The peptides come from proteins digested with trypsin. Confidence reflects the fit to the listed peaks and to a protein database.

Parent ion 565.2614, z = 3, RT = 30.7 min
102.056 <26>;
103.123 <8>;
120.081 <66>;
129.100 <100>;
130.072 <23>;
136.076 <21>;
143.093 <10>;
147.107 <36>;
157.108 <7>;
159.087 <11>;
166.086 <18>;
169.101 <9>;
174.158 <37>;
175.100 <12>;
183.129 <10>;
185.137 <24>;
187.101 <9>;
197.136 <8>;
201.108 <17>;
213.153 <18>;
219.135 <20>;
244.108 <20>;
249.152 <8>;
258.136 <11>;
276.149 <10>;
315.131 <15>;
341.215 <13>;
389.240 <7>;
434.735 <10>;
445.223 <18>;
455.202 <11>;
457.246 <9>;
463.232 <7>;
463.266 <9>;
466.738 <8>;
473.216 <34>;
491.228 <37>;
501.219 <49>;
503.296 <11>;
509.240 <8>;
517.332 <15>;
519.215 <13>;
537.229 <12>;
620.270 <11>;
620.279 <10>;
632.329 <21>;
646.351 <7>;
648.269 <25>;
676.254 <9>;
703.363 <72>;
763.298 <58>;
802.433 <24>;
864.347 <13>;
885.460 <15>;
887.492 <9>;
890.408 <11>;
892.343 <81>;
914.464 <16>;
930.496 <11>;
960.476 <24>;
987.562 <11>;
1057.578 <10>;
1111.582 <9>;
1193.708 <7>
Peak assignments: imm(E) = 102.056; imm(F) = 120.081; int. AEN = 315.131; y3 = 389.240; a5 = 620.279; y5 = 632.329; b5 = 648.269; y6 = 703.363; b6 = 763.298; y7 = 802.433; a7 = 864.347; b7 = 892.343
Match: DRDNFDEVAENLEK
Reliability: 90%
Other possibilities: n/a
PTMs: none; Elemental formula: C70H108N20O29; Calculated mass: 1692.7591 Da; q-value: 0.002; Residues the ladder does not order: D1-F5, E10-N11, L12-K14